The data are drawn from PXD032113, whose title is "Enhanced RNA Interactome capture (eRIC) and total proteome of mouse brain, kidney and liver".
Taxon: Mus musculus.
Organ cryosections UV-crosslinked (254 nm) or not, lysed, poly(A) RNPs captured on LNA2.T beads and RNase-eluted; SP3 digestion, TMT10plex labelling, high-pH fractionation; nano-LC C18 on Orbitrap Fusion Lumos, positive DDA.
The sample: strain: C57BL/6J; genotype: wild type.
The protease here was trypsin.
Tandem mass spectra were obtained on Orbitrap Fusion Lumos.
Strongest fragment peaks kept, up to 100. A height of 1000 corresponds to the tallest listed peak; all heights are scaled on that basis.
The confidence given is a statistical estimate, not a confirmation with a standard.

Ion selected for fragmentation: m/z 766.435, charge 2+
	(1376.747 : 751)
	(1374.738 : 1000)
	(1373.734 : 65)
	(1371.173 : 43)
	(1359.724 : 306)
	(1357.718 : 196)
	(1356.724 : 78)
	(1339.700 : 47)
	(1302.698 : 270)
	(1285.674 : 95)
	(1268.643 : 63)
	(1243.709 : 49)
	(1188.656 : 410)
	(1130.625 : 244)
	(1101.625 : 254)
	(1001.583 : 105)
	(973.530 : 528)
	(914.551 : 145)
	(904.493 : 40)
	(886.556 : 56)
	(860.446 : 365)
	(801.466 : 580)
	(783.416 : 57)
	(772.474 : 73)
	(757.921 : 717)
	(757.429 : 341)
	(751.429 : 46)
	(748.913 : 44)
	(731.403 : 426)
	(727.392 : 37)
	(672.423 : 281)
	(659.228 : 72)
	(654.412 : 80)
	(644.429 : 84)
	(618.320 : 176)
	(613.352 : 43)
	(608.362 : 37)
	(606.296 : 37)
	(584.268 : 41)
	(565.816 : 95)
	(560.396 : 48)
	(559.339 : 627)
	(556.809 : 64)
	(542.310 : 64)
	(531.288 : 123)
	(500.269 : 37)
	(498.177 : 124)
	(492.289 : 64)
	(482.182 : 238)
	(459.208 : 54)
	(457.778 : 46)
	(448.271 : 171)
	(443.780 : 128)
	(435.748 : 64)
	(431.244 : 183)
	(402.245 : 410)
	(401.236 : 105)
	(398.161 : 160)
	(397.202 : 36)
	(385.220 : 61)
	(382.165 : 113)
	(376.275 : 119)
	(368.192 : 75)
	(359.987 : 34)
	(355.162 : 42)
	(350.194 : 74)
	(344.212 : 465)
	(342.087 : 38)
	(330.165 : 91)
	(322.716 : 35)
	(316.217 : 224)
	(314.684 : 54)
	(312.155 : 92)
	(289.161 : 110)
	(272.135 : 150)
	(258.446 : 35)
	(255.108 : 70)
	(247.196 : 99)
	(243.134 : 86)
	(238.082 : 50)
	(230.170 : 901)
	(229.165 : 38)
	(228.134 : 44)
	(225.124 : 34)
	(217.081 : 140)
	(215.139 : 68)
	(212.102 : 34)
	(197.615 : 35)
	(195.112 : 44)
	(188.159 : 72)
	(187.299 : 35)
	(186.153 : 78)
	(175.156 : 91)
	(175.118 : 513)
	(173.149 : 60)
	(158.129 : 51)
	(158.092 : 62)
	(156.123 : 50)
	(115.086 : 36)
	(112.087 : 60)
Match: NSK[TMT6plex]IEISELNR 99%
PTMs: a TMT 6/10/11-plex tag on K3; Explained intensity: 53%; Cleavages seen: 8 of 10; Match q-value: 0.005; From protein: Keratin, type II cytoskeletal 1 (KRT1, P04264); Organism: Homo sapiens; Observed mass: 1530.855 Da; Order taken from the database: N1-K3
Labelled peaks: 112.087 (immonium R-NH3) | 158.092 (y1-NH3) | 175.118 (y1) | 215.139 (int IE-CO) | 217.081 (int SE) | 225.124 (int IE-H2O) | 228.134 (int LN) | 230.170 (cleaved tag) | 243.134 (int IE) | 272.135 (y2-NH3) | 289.161 (y2) | 312.155 (int EIS-H2O) | 330.165 (int EIS) | 385.220 (y3-NH3) | 401.236 (b5^2) | 402.245 (y3) | 457.778 (b6^2) | 459.208 (int EISE) | 492.289 (b7-H2O^2) | 531.288 (y4) | 542.310 (b3-NH3) | 556.809 (b8-H2O^2) | 559.339 (b3) | 565.816 (b8^2) | 613.352 (b9-H2O^2) | 618.320 (y5) | 644.429 (a4) | 654.412 (b4-H2O) | 672.423 (b4) | 731.403 (y6) | 757.429 (parent-H2O^2) | 757.921 (parent-NH3^2) | 801.466 (b5) | 860.446 (y7) | 886.556 (a6) | 914.551 (b6) | 973.530 (y8) | 1001.583 (b7) | 1130.625 (b8) | 1243.709 (b9)